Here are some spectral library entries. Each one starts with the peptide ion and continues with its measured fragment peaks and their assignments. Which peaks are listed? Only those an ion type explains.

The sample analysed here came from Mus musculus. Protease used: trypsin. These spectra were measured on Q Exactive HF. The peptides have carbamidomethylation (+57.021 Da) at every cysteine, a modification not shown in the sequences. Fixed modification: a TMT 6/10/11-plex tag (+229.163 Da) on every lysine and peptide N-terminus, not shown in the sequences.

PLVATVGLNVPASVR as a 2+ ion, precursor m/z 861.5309
-----
175.119 0.21 y1;
230.170 1.00 tag ion;
238.118 0.05 int(PAS-H2O);
256.129 0.06 int(PAS);
311.171 0.06 int(NVP);
412.312 0.22 a2;
440.307 0.32 b2;
511.381 0.08 a3;
512.283 0.12 y5-NH3;
529.309 0.14 y5;
539.375 0.21 b3;
610.412 0.14 b4;
711.459 0.11 b5;
867.549 0.12 b7;
912.526 0.09 y9;
1094.677 0.06 b9;
1112.644 0.07 y11;
1183.679 0.14 y12;
1282.746 0.08 y13
-----
Confidence: 0.99

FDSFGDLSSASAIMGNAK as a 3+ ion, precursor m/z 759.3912
-----
120.081 0.23 F immonium;
201.123 0.04 int(LS);
230.170 1.00 tag ion;
376.276 0.57 y1;
447.313 0.15 y2;
492.266 0.11 b2;
561.355 0.16 y3;
579.298 0.25 b3;
601.351 0.07 y4-NH3;
618.378 0.38 y4;
726.366 0.10 b4;
749.418 0.28 y5;
783.388 0.10 b5;
862.502 0.12 y6;
898.414 1.00 b6;
1011.497 0.18 b7;
1098.529 0.07 b8
-----
Confidence: 0.99

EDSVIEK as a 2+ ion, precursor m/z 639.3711
-----
230.170 1.00 tag ion;
331.218 0.14 a1;
359.213 0.17 b1;
376.276 0.49 y1;
474.240 0.48 b2;
487.308 0.05 y2-H2O;
505.319 0.24 y2;
533.277 0.07 a3;
543.261 0.05 b3-H2O;
561.272 0.40 b3;
618.403 0.19 y3;
632.346 0.24 a4;
642.330 0.06 b4-H2O;
660.341 0.34 b4;
717.472 0.06 y4;
745.429 0.04 a5;
773.425 0.19 b5;
804.504 0.14 y5;
902.466 0.11 b6;
919.532 0.08 y6
-----
Confidence: 0.99

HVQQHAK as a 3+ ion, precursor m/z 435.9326
-----
230.170 1.00 tag ion;
292.689 0.08 y3^2;
297.682 0.08 b3^2;
339.234 0.12 a1;
367.229 0.61 b1;
376.276 0.57 y1;
438.303 0.06 a2;
447.313 0.52 y2;
466.298 0.27 b2;
584.372 0.11 y3;
594.357 0.19 b3;
722.415 0.09 b4
-----
Confidence: 0.99

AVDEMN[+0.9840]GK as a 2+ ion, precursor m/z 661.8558
-----
230.170 1.00 tag ion;
273.212 0.14 a1;
301.207 0.22 b1;
372.281 0.05 a2;
376.276 0.19 y1;
400.276 0.08 b2;
433.297 0.35 y2;
515.303 0.27 b3;
548.324 0.05 y3;
616.349 0.04 a4;
644.346 0.11 b4;
679.365 0.05 y4;
775.385 0.04 b5;
808.408 0.07 y5;
890.413 0.12 b6;
923.434 0.04 y6;
1022.503 0.03 y7
-----
Confidence: 0.99